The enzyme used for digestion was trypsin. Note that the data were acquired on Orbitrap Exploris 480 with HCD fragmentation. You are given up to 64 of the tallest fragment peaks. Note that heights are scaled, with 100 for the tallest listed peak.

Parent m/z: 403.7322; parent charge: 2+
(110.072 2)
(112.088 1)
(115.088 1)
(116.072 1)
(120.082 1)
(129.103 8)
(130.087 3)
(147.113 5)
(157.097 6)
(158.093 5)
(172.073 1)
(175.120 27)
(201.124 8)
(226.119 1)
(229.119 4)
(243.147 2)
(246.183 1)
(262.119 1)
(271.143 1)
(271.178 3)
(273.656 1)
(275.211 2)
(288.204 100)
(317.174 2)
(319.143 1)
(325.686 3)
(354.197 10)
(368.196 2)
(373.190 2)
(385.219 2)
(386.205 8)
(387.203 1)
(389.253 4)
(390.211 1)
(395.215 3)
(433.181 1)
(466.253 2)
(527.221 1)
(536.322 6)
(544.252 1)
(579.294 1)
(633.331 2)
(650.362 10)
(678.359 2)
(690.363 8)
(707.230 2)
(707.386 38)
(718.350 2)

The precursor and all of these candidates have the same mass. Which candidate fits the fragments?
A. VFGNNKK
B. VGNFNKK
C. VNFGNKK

B - VGNFNKK.

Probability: 0.99
Peak labels: 120.082 is imm F, 129.103 is a2, 130.087 is y1-NH3, 147.113 is y1, 157.097 is b2, 243.147 is a3, 271.143 is b3, 275.211 is y2, 317.174 is y5-NH3 2+, 319.143 is int(GNF), 325.686 is y5 2+, 354.197 is y6 2+, 389.253 is y3, 395.215 is parent-NH3 2+, 536.322 is y4, 633.331 is y5-NH3, 650.362 is y5, 690.363 is y6-NH3, 707.386 is y6